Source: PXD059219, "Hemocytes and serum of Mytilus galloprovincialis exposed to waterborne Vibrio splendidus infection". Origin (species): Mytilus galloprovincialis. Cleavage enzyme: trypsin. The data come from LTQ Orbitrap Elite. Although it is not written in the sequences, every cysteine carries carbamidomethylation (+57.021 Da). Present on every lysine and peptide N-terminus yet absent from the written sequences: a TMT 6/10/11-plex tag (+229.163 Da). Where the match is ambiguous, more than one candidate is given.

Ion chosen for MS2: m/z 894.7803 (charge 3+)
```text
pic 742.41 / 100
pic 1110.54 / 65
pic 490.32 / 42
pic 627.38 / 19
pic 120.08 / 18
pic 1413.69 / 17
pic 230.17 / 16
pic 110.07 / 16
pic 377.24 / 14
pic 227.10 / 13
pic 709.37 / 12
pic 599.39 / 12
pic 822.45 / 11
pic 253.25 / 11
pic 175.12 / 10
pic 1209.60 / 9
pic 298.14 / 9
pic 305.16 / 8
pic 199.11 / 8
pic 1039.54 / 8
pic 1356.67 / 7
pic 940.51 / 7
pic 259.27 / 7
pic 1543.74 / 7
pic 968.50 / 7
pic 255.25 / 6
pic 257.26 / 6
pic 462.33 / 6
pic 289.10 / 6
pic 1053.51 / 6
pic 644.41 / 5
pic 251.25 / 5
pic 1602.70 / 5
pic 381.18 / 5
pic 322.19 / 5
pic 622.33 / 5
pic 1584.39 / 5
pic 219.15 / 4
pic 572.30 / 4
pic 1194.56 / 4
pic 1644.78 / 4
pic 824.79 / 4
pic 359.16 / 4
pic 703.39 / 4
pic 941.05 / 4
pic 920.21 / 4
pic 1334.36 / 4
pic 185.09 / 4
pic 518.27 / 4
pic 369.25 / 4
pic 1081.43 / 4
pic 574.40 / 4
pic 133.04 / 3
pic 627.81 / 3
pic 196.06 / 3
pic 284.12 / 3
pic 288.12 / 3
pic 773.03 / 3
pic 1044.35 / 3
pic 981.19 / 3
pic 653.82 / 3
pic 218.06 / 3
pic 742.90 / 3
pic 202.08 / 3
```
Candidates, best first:
1. FLHDPEATEGFVGCALSSNVFR, 99%
Modifications: only the fixed ones
Elemental formula: C117[13C]4H181N30[15N]O36S
Backbone bonds with an ion: 16 of 21
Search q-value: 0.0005
Source protein: Selenium-binding protein 1 (MGAL_10B044391, A0A8B6CLA2)
Taxon: Mytilus galloprovincialis
Measured neutral mass: 2681.319 Da
Order not shown by the fragments: P5-E6, T8-E9, C14-A15, S18-V20
Ion assignments: 110.07 immonium H; 120.08 immonium F; 133.04 immonium C(cam); 175.12 y1; 199.11 int. PE-CO; 202.08 int. SN; 218.06 int. GC; 227.10 int. PE; 230.17 tag ion; 288.12 int. TEG; 289.10 int. GCA; 298.14 int. PEA; 305.16 y2-NH3; 322.19 y2; 359.16 int. ATEG; 377.24 b1; 462.33 a2; 490.32 b2; 518.27 y4-NH3; 599.39 a3; 622.33 y5; 627.38 b3; 709.37 y6; 742.41 b4; 822.45 y7; 940.51 a6; 968.50 b6; 1039.54 b7; 1053.51 y9; 1110.54 y10; 1209.60 y11; 1356.67 y12; 1413.69 y13